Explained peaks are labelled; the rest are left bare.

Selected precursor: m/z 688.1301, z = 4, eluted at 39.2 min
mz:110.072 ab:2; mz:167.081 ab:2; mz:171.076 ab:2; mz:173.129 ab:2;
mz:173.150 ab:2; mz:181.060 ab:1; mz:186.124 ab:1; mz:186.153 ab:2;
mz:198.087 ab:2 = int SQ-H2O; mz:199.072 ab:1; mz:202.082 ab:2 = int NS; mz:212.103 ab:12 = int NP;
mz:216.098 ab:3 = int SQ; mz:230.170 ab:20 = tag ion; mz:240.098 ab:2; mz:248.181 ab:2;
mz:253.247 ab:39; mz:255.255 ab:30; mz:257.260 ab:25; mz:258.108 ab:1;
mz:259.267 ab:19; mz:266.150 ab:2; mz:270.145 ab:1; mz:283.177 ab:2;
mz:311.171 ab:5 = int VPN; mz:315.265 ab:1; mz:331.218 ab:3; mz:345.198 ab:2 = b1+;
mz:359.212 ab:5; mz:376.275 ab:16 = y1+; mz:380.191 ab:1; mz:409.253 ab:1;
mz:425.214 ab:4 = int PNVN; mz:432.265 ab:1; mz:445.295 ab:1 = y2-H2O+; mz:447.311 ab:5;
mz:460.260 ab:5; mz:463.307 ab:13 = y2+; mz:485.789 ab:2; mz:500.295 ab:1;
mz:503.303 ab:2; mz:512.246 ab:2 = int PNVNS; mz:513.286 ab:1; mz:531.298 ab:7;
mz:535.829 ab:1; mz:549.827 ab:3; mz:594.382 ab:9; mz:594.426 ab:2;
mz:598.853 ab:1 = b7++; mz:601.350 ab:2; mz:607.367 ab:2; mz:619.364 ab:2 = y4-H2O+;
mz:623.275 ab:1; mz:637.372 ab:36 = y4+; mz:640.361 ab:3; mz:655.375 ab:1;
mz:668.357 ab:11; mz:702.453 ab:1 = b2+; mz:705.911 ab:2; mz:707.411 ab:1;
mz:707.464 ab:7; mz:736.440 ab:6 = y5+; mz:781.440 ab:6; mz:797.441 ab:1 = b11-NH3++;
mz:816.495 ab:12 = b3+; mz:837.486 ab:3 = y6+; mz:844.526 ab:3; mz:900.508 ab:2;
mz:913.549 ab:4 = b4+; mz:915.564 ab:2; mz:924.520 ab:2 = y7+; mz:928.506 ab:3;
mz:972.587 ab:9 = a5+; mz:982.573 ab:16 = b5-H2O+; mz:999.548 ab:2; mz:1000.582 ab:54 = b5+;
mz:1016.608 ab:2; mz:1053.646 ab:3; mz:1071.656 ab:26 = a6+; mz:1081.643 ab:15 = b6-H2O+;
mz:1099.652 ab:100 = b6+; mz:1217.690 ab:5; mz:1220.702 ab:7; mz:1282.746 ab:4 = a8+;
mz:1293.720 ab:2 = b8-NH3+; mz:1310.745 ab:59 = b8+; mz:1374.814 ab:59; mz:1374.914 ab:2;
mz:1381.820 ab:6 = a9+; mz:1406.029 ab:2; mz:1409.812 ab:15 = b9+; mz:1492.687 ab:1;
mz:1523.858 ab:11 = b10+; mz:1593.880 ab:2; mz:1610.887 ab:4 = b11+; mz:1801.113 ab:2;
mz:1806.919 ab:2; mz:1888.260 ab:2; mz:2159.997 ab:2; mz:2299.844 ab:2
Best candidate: [TMT6plex]-DK[TMT6plex]NPSVPNVNSQSSTVSSSK[TMT6plex]
ID confidence: 99%
Modifications: a TMT 6/10/11-plex tag on the N-terminus, a TMT 6/10/11-plex tag on K2 and a TMT 6/10/11-plex tag on K20; Chemical formula: C107[13C]12H200N29[15N]3O41; Monoisotopic mass: 2748.4862 Da; Precursor mass error: +1.8 ppm; Matched intensity: 59%; Bonds covered: 17 of 19; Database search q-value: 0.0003; Protein match: Uncharacterized protein (KIW84_070281, A0A9D4VH50); Residues: 246-265; Protein's organism: Pisum sativum; Measured neutral mass: 2748.491 Da; Residues the ladder does not order: Q12-S13
Another precursor seems to contribute: [TMT6plex]-ETAHLFAK[TMT6plex] (2+), giving 447.311 [y2+] | 460.260 [b2+] | 531.298 [b3+] | 594.382 [y3+] | 668.357 [b4+] | 707.464 [y4+] | 781.440 [b5+] | 844.526 [y5+] | 915.564 [y6+] | 928.506 [b6+] | 999.548 [b7+] | 1016.608 [y7+]

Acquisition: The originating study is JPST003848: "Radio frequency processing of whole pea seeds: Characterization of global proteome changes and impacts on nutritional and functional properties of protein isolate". Sample source (organism): Lathyrus oleraceus subsp. oleraceus. The sample: material: seed protein isolate. Cleaved with trypsin. Spectra were acquired on Q Exactive.